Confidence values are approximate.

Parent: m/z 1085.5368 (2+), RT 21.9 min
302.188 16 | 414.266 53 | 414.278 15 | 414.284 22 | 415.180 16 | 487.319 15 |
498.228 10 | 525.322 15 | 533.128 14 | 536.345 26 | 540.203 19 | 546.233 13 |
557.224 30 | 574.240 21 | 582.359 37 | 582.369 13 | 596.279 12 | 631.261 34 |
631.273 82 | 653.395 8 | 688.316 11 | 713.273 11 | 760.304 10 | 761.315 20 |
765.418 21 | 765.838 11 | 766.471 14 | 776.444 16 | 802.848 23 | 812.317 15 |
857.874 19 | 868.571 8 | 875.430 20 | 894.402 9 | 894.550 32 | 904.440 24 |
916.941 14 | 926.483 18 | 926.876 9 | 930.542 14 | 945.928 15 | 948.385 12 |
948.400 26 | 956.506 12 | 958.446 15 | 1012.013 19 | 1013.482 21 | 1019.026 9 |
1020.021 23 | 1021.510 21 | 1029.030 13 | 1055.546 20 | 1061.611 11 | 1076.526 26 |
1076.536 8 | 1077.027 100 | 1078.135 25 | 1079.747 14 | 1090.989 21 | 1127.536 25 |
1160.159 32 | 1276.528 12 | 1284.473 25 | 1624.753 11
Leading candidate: KATIPAALQAQESTEGPGTGQD
Conf.: very strong, 99%
Mods: none
Theoretical neutral mass: 2169.0550 Da
Precursor error: +1.9 ppm
Explained intensity: 36%
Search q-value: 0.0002
Source protein: Sterol 26-hydroxylase, mitochondrial (Cyp27a1, Q9DBG1)
Protein's organism: Mus musculus
Measured neutral mass: 2169.059 Da
Ion assignments: y6 (574.240) | y7 +G (631.273) | y8 +E (760.304) | y10 +ST (948.385) | y13 +AQE (1276.528) | b4 (414.266) | b6 +PA (582.359) | b7 +A (653.395) | b8 +L (766.471) | b9 +Q (894.550) | b19^2 (926.483) | b21^2 +GQ (1019.026) | y6-NH3 (557.224) | p-H2O^2 (1076.526) | p-NH3^2 (1077.027)

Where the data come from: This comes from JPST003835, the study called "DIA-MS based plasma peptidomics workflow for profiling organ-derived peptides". Taxon: Mus musculus. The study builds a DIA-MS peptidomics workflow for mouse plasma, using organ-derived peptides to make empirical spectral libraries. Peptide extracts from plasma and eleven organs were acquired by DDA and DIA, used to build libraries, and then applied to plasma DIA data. The sample: material: liver; extract: endogenous peptide extract. Prep note: protease digestion skipped. For these measurements the instrument was timsTOF HT.